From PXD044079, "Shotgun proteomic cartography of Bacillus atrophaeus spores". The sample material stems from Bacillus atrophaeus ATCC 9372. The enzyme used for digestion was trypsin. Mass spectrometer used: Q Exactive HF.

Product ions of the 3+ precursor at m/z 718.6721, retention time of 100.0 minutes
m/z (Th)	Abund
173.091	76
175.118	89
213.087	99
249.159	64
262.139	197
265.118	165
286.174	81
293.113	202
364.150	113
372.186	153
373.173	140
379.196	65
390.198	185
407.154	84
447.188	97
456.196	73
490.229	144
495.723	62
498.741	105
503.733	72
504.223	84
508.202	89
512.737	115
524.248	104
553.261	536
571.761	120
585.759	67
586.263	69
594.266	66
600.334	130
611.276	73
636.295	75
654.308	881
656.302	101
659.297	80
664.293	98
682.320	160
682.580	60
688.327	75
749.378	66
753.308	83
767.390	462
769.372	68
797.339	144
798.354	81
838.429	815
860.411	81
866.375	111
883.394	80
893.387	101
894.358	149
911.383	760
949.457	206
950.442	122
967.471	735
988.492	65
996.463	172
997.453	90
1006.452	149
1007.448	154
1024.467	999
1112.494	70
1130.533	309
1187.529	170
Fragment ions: 262.14 y2 | 265.12 int(TY) | 286.17 int(ALT) | 293.11 int(YE) | 364.15 int(YEA) | 372.19 y3-H2O | 373.17 y3-NH3 | 390.20 y3 | 407.15 int(YQD) | 447.19 b9-H2O^2 | 456.20 b9^2 | 503.73 b10-H2O^2 | 504.22 b10-NH3^2 | 508.20 int(TYQD) | 512.74 b10^2 | 524.25 b5 | 553.26 y4 | 585.76 b11-NH3^2 | 586.26 b11-NH3^2 isotope | 594.27 b11^2 | 611.28 b6 | 636.30 y5-H2O | 654.31 y5 | 682.32 b7 | 749.38 y6-H2O | 767.39 y6 | 797.34 b8 | 838.43 y7 | 883.39 a9 | 894.36 b9-NH3 | 911.38 b9 | 949.46 y8-H2O | 950.44 y8-NH3 | 967.47 y8 | 1006.45 b10-H2O | 1007.45 b10-NH3 | 1024.47 b10 | 1130.53 y9 | 1187.53 b11
First choice: GTLDHSADNLYEALTYQDK (confident)
PTMs: none | Bond coverage: 13 of 18 | Order not fixed by the main ion series: G1-H5, D18-K19